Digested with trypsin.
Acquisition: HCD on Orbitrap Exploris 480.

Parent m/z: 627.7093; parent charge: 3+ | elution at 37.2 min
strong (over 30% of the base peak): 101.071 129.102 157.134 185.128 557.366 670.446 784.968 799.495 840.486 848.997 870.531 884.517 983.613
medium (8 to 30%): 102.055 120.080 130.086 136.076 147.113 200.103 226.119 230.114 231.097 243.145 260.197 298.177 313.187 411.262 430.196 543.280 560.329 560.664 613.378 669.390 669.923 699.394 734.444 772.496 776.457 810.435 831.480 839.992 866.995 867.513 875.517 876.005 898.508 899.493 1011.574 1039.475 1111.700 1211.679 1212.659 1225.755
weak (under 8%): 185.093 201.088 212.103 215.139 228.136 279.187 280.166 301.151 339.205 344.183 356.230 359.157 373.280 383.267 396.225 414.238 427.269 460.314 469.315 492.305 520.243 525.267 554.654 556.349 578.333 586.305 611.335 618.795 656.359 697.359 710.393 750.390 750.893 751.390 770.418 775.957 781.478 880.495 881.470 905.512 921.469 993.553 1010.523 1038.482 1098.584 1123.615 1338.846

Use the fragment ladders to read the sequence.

With a charge of 3+, the precursor at m/z 627.7093 amounts to 1880.106 Da as a neutral molecule.

y series | from C-terminus | start H2O + H+ (19.018):
y1 147.113: +128.095 = K
y2 260.197: +113.084 = L/I
y3 373.280: +113.083 = L/I
y4 460.314: +87.034 = S
y5 557.366: +97.052 = P
y6 670.446: +113.080 = L/I
y7 799.495: +129.049 = E
y8 870.531: +71.036 = A
y9 983.613: +113.082 = L/I
y10 1111.700: +128.087 = K
y11 1225.755: +114.055 = N
y12 1338.846: +113.091 = L/I
Remaining mass between the last y ion and MH+: 542.27 = a gap, not read here

b ladder (N-terminus first), start = proton (1.007):
b2 185.128: +184.121 = tentatively A + L/I, order unknown
b3 313.187: +128.059 = Q
b4 414.238: +101.051 = T
b5 543.280: +129.042 = E
b6 656.359: +113.079 = L/I
b7 770.418: +114.059 = N
b8 898.508: +128.090 = K
b9 1011.574: +113.066 = L/I

So far the sequence reads [184.121]QTELNKLAELPSLLK, with masses in place of the unread parts. L = Leu or Ile.

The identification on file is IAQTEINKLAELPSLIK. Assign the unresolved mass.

The gap of 184.121 is IA, calculated 184.121.
Calculated mass 1880.098 Da; observed 1880.106 Da.

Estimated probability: 0.99
Peak annotations:
147.11: y1+
260.20: y2+
373.28: y3+
460.31: y4+
557.37: y5+
279.19: y5++
670.45: y6+
799.50: y7+
870.53: y8+
983.61: y9+
492.31: y9++
1111.70: y10+
1225.76: y11+
613.38: y11++
1338.85: y12+
669.92: y12++
734.44: y13++
784.97: y14++
849.00: y15++
884.52: y16++
185.13: b2+
313.19: b3+
414.24: b4+
543.28: b5+
656.36: b6+
770.42: b7+
898.51: b8+
1011.57: b9+
1211.68: b11+
129.10: y1-H2O+
130.09: y1-NH3+
781.48: y7-H2O+
775.96: y14-H2O++
776.46: y14-NH3++
839.99: y15-H2O++
840.49: y15-NH3++
875.52: y16-H2O++
876.01: y16-NH3++
396.23: b4-H2O+
525.27: b5-H2O+
880.50: b8-H2O+
881.47: b8-NH3+
157.13: a2+
185.09: PS internal
200.10: AQ internal
201.09: AE internal
212.10: QT-H2O internal
228.14: IN internal
230.11: QT internal
231.10: TE internal
243.15: NK internal
280.17: LPS-H2O internal
298.18: LPS internal
301.15: AQT internal
344.18: TEI internal
356.23: INK internal
359.16: QTE internal
411.26: LPSL internal
427.27: NKLA internal
430.20: AQTE internal
469.32: INKL internal
101.07: imm. Q
102.06: imm. E